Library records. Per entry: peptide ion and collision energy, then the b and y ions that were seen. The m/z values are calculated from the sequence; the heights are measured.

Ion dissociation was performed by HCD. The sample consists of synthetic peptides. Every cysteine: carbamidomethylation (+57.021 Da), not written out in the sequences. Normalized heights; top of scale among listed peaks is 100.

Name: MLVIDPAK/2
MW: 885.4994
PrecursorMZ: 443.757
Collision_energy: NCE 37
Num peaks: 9
147.113 26 y1+
218.150 13 y2+
245.132 18 b2+
315.203 100 y3+
344.200 2 b3+
430.230 16 y4+
543.314 9 y5+
642.382 13 y6+
755.466 5 y7+

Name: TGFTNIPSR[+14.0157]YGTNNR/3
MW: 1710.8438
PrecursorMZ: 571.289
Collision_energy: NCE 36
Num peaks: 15
159.076 12 b2+
175.119 9 y1+
306.145 8 b3+
407.193 2 b4+
447.731 1 y7++
491.247 5 y8++
539.773 100 y9++
561.274 6 y5+
596.315 26 y10++
653.337 55 y11++
703.860 85 y12++
724.337 10 y6+
769.373 3 b14++
777.395 25 y13++
805.905 26 y14++

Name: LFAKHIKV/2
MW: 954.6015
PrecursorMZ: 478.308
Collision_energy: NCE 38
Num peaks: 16
118.086 17 y1+
246.181 88 y2+
261.160 53 b2+
312.713 4 y5++
332.197 12 b3+
348.232 7 y6++
359.265 23 y3+
419.769 3 b7++
421.766 17 y7++
460.292 15 b4+
496.324 68 y4+
597.351 100 b5+
624.419 27 y5+
695.456 67 y6+
710.435 18 b6+
842.525 31 y7+

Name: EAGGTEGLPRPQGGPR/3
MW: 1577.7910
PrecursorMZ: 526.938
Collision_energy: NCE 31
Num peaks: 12
175.119 3 y1+
201.087 6 b2+
384.217 1 y7++
432.744 60 y8++
489.286 10 y9++
517.796 100 y10++
582.318 56 y11++
611.326 6 y6+
632.841 20 y12++
661.352 15 y13++
689.863 69 y14++
725.381 12 y15++

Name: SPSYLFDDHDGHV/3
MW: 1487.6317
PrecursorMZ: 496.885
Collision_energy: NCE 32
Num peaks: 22
118.086 15 y1+
185.092 100 b2+
255.145 21 y2+
272.124 15 b3+
282.630 23 y5++
312.167 17 y3+
340.143 43 y6++
397.657 20 y7++
427.194 34 y4+
435.187 5 b4+
471.191 83 y8++
527.733 93 y9++
548.271 6 b5+
564.253 32 y5+
609.265 30 y10++
652.781 50 y11++
679.279 29 y6+
701.307 5 y12++
794.306 59 y7+
941.375 98 y8+
1054.459 39 y9+
1217.522 2 y10+

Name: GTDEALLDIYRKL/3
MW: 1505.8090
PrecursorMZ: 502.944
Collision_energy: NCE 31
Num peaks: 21
132.102 16 y1+
159.076 45 b2+
260.197 9 y2+
274.103 25 b3+
346.726 17 y5++
403.146 4 b4+
404.240 37 y6++
416.298 10 y3+
460.782 25 y7++
474.183 12 b5+
517.324 21 y8++
552.842 34 y9++
579.361 46 y4+
587.267 10 b6+
617.364 26 y10++
674.877 42 y11++
692.445 35 y5+
807.472 100 y6+
920.556 59 y7+
1033.641 16 y8+
1104.678 5 y9+

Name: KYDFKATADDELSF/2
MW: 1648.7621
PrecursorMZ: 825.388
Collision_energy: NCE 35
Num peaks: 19
166.086 96 y1+
253.118 100 y2+
292.166 15 b2+
366.202 4 y3+
407.193 33 b3+
463.243 6 b8++
520.756 19 b9++
554.261 24 b4+
578.269 30 b10++
642.791 15 b11++
682.356 33 b5+
742.849 4 b13++
753.393 19 b6+
761.341 4 y13++
854.441 11 b7+
925.478 9 b8+
1040.505 13 b9+
1155.532 9 b10+
1284.574 22 b11+